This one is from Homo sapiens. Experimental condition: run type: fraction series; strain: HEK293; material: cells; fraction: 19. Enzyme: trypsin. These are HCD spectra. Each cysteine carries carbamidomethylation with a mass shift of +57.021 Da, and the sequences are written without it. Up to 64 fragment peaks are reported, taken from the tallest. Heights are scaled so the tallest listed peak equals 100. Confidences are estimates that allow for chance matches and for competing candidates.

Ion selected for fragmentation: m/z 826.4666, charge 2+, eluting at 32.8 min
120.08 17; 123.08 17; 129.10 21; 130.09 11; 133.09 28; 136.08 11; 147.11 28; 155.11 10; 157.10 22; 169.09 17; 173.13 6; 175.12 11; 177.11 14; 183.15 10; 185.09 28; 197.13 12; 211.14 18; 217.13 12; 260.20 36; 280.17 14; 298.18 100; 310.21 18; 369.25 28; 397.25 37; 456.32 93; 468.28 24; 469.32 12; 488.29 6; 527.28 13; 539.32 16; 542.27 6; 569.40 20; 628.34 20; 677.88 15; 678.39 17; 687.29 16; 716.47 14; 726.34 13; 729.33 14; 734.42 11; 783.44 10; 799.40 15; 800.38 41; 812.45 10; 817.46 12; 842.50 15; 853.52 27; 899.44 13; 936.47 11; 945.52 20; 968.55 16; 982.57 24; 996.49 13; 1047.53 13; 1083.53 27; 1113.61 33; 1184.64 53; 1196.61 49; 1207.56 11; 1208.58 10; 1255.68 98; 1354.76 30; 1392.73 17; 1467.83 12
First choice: SPLVAAMQ[Deamidated]HFLPVLK
ID confidence: high, 99%
Molecular formula: C78H126N18O19S
Theoretical neutral mass: 1650.9167 Da
Precursor error: +1.2 ppm
Intensity explained: 73%
Backbone bonds with an ion: 12 of 14
Protein's organism: Homo sapiens
Fragment ions: {"298.18": "b3", "1255.68": "y11", "456.32": "y4", "1184.64": "y10", "1196.61": "b11", "397.25": "b4", "260.20": "y2", "1113.61": "y9", "1354.76": "y12", "185.09": "b2", "147.11": "y1", "369.25": "a4", "1083.53": "b10", "853.52": "y7", "982.57": "y8", "468.28": "b5", "157.10": "a2", "129.10": "y1-H2O", "569.40": "y5", "628.34": "y11++", "310.21": "int(PLV)", "211.14": "int(PL)", "120.08": "F immonium", "1392.73": "b13", "539.32": "b6", "677.88": "y12++", "799.40": "b8", "280.17": "b3-H2O", "716.47": "y6", "1467.83": "y13", "197.13": "int(PV)", "817.46": "precursor-H2O++", "936.47": "b9", "734.42": "y13++", "130.09": "y1-NH3", "183.15": "int(PL-CO)", "542.27": "b10++"}